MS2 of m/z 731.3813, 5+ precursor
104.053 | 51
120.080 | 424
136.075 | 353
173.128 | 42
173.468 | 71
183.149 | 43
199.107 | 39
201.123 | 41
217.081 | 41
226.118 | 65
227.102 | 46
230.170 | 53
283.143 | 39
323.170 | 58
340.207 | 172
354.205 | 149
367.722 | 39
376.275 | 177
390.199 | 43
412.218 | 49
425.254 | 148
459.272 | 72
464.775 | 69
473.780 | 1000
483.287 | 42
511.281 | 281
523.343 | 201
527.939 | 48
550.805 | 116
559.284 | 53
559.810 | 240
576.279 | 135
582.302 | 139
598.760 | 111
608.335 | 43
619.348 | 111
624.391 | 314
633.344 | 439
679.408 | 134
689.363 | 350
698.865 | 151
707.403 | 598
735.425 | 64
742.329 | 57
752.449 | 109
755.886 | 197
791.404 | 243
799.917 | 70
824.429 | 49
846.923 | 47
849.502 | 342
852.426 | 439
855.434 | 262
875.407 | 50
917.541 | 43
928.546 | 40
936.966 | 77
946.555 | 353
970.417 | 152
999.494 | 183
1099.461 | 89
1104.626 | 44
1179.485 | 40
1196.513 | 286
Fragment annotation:
mz,ion
376.275,y1 +K(+229.16)
523.343,y2 +F
624.391,y3 +T
752.449,y4 +Q
849.502,y5 +P
425.254,y5(2+)
946.555,y6 +P
473.780,y6(2+)
1104.626,y8 +GT
511.281,b3 +(+229.16)-GSH
608.335,b4 +P
707.403,b5 +V
354.205,b5(2+)
917.541,b7 +PI
459.272,b7(2+)
559.810,b9(2+) +SN
633.344,b10(2+) +F
698.865,b11(2+) +M
755.886,b12(2+) +N
791.404,b13(2+) +A
855.434,b14(2+) +Q
936.966,b15(2+) +Y
735.425,y4-17
367.722,y4-18(2+)
928.546,y6-18
464.775,y6-18(2+)
550.805,b9-18(2+)
846.923,b14-17(2+)
483.287,a3
679.408,a5
173.128,internal IS-28
199.107,internal TP
201.123,internal IS
217.081,internal SE
226.118,internal PQ
323.170,internal PPQ
412.218,internal PISN
559.284,internal PISNF
104.053,imm(M)
120.080,imm(F)
136.075,imm(Y)
230.170,intact tag
Candidate: (+229.16)-GSHPVPISNFMNAQYFSEISLGTPPQTFK(+229.16)
Estimated probability: 0.99
Other candidates: none
Calculated monoisotopic mass: 3651.8801 Da | Explained intensity: 73% | Bond coverage: 18 of 28 | Taxon: Chaetomium thermophilum | Specificity: one end was not made by the enzyme

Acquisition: The biological source of the sample is Thermochaetoides thermophila. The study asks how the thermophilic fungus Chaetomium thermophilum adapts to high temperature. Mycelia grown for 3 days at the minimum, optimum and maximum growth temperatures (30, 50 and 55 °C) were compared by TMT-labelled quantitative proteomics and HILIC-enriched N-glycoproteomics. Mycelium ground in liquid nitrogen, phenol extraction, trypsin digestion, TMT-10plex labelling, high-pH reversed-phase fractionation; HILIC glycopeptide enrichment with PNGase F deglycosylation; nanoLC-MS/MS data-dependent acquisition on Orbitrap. Sample conditions: strain: CGMCC 3.17990; material: mycelium; medium: CCM medium; time: 3 days growth; temperature: 30, 50 and 55 °C mixed in one TMT set; fraction: 5. Peptides were generated by digestion with trypsin. Peptides were fragmented with HCD and the spectra were recorded on Q Exactive Plus.